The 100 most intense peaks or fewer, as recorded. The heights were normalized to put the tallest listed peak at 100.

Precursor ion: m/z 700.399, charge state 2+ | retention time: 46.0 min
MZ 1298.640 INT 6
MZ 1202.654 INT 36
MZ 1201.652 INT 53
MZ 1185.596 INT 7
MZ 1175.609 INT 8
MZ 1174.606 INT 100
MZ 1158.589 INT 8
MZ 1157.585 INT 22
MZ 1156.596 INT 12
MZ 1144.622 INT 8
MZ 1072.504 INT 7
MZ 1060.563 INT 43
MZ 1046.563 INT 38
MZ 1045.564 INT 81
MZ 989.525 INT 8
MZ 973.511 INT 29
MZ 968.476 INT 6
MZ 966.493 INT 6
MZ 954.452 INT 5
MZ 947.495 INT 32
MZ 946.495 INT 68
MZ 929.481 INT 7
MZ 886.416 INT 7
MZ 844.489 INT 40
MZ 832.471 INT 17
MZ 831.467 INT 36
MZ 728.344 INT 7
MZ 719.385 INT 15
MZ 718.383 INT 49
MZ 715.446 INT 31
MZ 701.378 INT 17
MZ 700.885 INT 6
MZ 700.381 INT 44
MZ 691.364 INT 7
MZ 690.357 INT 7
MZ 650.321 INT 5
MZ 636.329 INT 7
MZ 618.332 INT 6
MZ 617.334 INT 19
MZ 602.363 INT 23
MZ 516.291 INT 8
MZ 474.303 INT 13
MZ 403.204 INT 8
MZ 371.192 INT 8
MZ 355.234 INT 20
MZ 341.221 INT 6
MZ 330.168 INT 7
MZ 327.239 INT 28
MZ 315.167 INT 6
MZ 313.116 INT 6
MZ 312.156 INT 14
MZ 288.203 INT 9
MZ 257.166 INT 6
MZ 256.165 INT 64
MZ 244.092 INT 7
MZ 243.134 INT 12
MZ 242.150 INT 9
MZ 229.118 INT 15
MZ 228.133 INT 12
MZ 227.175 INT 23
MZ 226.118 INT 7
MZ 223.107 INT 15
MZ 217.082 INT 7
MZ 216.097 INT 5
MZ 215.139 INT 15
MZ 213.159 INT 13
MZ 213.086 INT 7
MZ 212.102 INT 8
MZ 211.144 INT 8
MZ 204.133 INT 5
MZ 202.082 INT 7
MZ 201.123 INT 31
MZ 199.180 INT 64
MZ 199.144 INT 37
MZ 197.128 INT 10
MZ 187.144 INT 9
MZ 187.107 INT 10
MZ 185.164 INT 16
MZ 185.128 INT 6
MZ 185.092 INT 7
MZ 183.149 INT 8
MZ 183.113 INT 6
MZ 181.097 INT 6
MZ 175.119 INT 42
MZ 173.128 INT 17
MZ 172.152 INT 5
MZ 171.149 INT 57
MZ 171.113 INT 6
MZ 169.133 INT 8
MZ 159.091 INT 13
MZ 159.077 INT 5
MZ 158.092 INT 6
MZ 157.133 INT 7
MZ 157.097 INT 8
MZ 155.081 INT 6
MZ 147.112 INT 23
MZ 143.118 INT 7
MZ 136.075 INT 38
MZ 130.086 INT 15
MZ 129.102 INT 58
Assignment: VVGVVDITTLNNR
Conf.: 0.99
Alternative assignments: -
PTMs: none
Chemical formula: C60H106N18O20
Cleavages seen: 10 of 12
Neutral mass: 1398.783 Da
Annotated peaks: 1045.564 is y9, 946.495 is y8, 256.165 is b3, 171.149 is a2, 1201.652 is y11, 718.383 is y6, 175.119 is y1, 1046.563 is y9 iso1, 199.144 is b2, 831.467 is y7, 1202.654 is y11 iso1, 947.495 is y8 iso1, 327.239 is a4, 355.234 is b4, 617.334 is y5, 832.471 is y7 iso1, 719.385 is y6 iso1, 312.156 is internal-DIT-H2O, 403.204 is y3, 371.192 is internal-GVVD, 516.291 is y4, 1144.622 is y10, 330.168 is internal-DIT, 257.166 is b3 iso1, 618.332 is y5 iso1, 158.092 is y1-NH3, 172.152 is a2 iso1

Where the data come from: The digestion used trypsin. Spectra were acquired on Orbitrap Fusion Lumos.